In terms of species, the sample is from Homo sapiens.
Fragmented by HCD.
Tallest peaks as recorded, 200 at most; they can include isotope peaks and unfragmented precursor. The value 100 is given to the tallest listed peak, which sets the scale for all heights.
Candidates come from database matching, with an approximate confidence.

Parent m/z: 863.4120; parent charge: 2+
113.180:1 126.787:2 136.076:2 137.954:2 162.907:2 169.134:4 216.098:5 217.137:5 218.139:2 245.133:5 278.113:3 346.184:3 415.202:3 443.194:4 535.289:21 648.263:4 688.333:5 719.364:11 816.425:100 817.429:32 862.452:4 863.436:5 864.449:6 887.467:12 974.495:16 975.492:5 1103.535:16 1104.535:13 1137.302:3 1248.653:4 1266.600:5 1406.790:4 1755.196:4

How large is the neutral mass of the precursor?
1724.809 Da, which is the difference m/z − 1.00728 multiplied by 2.

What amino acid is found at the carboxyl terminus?
That is lysine (K).

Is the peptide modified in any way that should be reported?
No modification to report.

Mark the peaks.
535.289 = y4, 719.364 = y6 +PS, 816.425 = y7 +P, 887.467 = y8 +A, 974.495 = y9 +S, 1103.535 = y10 +E, 1266.600 = y11 +Y, 245.133 = b2 +LM, 346.184 = b3 +T, 443.194 = b4-17, 217.137 = a2, 216.098 = int TN, 278.113 = int NY, 136.076 = Y immonium, 817.429 = y7+i, 975.492 = y9+i, 1104.535 = y10+i

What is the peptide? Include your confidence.
LMTNYESAPPSPQYK
Conf.: 99%

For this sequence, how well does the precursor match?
+0.9 ppm, based on a calculated m/z of 863.4113.

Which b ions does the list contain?
b2 and b3.